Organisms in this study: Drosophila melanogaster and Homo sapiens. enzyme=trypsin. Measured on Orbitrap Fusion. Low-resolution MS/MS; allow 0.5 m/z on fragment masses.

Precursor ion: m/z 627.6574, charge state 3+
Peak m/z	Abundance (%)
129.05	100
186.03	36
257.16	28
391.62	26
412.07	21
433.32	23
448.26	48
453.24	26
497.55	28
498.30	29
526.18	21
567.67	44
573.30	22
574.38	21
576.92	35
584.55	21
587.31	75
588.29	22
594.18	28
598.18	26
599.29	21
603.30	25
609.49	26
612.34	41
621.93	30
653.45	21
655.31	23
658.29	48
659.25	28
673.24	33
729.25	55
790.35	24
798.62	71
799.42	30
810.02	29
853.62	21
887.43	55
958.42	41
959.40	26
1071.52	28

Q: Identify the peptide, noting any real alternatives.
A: GAGVGGHHHLAGTAAGANIGR (near certain)

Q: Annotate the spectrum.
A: {"b2": 129.05, "b3": 186.03, "b10-H2O++": 453.24, "b11++": 497.55, "b12++": 526.18, "b13-H2O++": 567.67, "b13++": 576.92, "y6": 587.31, "y6 iso1": 588.29, "b14-H2O++": 603.30, "b14++": 612.34, "precursor-H2O+++": 621.93, "b8-H2O": 655.31, "y7": 658.29, "b8": 673.24, "y8": 729.25, "y17-NH3++ or y17-H2O++": 790.35, "y17++": 798.62, "y10": 887.43, "y11": 958.42, "y11 iso1": 959.40, "y12": 1071.52}

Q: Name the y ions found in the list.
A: y6, y7, y8, y10, y11, y12 and y17.